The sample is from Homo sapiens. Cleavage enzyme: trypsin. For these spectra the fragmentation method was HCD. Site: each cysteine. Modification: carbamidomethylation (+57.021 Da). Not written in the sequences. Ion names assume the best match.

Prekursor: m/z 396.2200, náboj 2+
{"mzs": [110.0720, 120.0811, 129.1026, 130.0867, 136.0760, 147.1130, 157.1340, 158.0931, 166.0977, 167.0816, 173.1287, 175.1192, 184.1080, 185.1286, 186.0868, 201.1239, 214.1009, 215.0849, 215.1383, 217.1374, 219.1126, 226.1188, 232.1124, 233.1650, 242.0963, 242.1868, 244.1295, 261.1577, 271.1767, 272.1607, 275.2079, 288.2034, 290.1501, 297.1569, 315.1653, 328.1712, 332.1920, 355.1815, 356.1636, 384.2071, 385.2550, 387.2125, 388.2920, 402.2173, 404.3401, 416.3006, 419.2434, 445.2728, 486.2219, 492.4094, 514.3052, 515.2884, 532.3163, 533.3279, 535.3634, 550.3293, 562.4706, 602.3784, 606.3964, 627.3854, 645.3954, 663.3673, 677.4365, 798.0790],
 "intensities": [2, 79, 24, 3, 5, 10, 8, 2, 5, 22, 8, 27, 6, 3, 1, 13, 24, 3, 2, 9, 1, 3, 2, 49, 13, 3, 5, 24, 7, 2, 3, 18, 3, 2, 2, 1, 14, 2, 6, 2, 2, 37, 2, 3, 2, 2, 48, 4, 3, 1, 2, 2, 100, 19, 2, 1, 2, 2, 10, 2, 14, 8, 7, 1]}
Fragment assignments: y1-NH3 = 158.09, y1 = 175.12, a2 = 232.11, b2-H2O = 242.10, y2-NH3 = 271.18, y2 = 288.20, y5^2 = 332.19, b3-H2O = 355.18, b3-NH3 = 356.16, prec-H2O^2 = 387.21, y3-NH3 = 402.22, y3 = 419.24, b4-H2O = 486.22, y5 = 663.37
Leading candidate: QMIMIR (fairly confident, 90%)
Monoisotopic mass: 790.4194 Da
Precursor mass error: +7.7 ppm
Matched intensity: 27%
Bond coverage: 4 of 5
Neutral mass: 790.425 Da
Order not shown by the fragments: M2-I3